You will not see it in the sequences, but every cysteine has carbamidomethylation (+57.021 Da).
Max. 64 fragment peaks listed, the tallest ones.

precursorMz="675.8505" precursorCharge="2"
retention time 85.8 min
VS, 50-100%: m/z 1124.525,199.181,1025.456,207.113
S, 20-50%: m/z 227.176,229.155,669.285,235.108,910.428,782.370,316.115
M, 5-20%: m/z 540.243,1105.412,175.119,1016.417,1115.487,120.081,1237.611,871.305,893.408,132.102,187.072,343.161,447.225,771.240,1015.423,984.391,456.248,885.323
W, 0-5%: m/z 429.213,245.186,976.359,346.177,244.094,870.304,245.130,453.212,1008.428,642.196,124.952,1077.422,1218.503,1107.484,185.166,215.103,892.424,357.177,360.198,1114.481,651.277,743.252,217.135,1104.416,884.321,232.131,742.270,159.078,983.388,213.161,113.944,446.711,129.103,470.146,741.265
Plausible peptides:
1. IIVDQLESYDR (99%)
PTMs: none; Molecular formula: C59H95N15O21; Mass error: +2.8 ppm; Bond coverage: 9 of 10; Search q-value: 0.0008; Taxon: Danio rerio; Residues the ladder does not order: Y9-D10
Explained peaks: 175.119 is y1 +R; 453.212 is y3 +YD; 540.243 is y4 +S; 669.285 is y5 +E; 782.370 is y6 +L; 910.428 is y7 +Q; 1025.456 is y8 +D; 1124.525 is y9 +V; 1237.611 is y10 +I; 227.176 is b2 +II; 651.277 is y5-H2O; 892.424 is y7-H2O; 893.408 is y7-NH3; 446.711 is y7-H2O^2; 1008.428 is y8-NH3; 199.181 is a2; 185.166 is IV-CO internal; 213.161 is IV internal; 215.103 is VD internal; 244.094 is DQ internal; 343.161 is VDQ internal; 357.177 is DQL internal; 456.248 is IVDQ internal

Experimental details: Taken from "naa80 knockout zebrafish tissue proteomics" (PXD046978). Taxonomy: Danio rerio. Conditions of this sample: material: gut; genotype: wild type. The peptides come from proteins digested with trypsin. Acquisition details: instrument Orbitrap Exploris 480, fragmentation HCD.